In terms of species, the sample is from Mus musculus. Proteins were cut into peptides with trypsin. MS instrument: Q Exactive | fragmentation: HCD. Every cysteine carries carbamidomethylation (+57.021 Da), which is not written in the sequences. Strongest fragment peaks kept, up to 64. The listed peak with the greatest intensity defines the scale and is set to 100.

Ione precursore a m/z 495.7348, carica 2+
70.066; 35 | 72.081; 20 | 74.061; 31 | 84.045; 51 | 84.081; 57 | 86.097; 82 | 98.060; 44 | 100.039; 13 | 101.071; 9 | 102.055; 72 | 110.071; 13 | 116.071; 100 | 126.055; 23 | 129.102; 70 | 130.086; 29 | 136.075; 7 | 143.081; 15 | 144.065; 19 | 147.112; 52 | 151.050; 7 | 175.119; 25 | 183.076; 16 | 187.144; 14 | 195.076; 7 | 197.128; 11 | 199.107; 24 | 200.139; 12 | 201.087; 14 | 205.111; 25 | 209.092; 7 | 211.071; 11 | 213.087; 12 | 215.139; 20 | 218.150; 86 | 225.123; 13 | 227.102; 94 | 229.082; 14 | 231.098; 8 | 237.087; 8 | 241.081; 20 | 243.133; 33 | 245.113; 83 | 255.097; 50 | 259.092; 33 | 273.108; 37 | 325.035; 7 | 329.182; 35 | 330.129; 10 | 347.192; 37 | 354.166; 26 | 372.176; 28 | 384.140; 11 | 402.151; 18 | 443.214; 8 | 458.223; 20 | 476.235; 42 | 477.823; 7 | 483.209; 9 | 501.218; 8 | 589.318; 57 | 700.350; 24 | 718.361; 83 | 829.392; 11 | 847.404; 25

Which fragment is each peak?
y1 147.112, y2 218.150, y3 347.192, y4 476.235, y5 589.318, y6 718.361, y7 847.404, b1 144.065, b2 273.108, b3 402.151, y1-H2O 129.102, y1-NH3 130.086, y2-H2O 200.139, y3-H2O 329.182, y4-H2O 458.223, y6-H2O 700.350, y7-H2O 829.392, b2-H2O 255.097, b3-H2O 384.140, a1 116.071, a2 245.113, int EA-H2O 183.076, int EA 201.087, int EL-CO 215.139, int EL-H2O 225.123, int EE-CO 231.098, int EE-H2O 241.081, int EL 243.133, int EE 259.092, int EEA 330.129, int EEL-H2O 354.166, int EEL 372.176, int LEEA 443.214, int EELE 501.218, imm(T) 74.061, imm(E-H2O) 84.045, imm(K-NH3) 84.081, imm(L/I) 86.097, imm(E) 102.055

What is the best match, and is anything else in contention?
[+42.0106]-TEELEEAK, 85%

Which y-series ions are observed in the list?
y1, y2, y3, y4, y5, y6 and y7.

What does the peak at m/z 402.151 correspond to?
You are looking at b3 at m/z 402.151, which corresponds to the first 3 residues (TEE), charge 1+.